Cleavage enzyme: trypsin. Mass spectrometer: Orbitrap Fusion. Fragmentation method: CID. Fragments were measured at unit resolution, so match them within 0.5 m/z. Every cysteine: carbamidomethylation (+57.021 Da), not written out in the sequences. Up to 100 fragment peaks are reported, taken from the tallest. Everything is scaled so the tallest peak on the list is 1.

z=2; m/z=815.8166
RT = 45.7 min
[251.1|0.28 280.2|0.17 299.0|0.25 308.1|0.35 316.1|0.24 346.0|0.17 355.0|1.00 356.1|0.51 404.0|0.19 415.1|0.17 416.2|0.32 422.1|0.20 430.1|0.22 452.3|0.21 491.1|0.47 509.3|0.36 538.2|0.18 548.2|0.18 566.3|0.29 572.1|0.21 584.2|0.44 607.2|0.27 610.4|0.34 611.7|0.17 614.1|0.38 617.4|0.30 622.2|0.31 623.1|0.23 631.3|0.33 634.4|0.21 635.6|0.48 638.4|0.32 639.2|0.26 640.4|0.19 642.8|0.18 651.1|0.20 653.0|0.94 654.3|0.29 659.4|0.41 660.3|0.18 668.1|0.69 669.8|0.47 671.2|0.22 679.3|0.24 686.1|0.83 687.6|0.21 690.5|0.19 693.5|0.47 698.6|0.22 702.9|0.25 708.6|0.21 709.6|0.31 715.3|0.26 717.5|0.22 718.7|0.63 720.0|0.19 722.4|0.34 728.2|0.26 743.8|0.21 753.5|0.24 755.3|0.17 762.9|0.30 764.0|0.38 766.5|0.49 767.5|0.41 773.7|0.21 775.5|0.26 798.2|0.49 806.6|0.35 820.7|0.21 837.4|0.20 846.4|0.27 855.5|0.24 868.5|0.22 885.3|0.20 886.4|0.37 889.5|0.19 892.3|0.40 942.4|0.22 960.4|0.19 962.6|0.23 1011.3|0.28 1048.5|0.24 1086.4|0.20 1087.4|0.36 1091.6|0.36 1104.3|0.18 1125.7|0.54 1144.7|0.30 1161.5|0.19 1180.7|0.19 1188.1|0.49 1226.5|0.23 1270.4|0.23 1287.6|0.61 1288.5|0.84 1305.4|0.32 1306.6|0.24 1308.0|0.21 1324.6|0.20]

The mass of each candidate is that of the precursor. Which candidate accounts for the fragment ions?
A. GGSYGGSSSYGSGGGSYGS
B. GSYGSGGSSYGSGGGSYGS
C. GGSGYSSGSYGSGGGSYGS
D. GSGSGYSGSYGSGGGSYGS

Option B: GSYGSGGSSYGSGGGSYGS. b and y ion matches: 10 for A, 12 for B, 10 for C and 10 for D.

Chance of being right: 0.99
What each peak is:
280.2 a_3
308.1 b_3
452.3 b_5
491.1 b_6-H2O
509.3 b_6
538.2 a_7
548.2 b_7-H2O
566.3 b_7
584.2 y_7
671.2 y_8
728.2 y_9
806.6 p-H2O++
885.3 b_10-H2O
942.4 b_11-H2O
960.4 b_11
1086.4 b_13-H2O
1104.3 b_13
1161.5 b_14
1305.4 b_16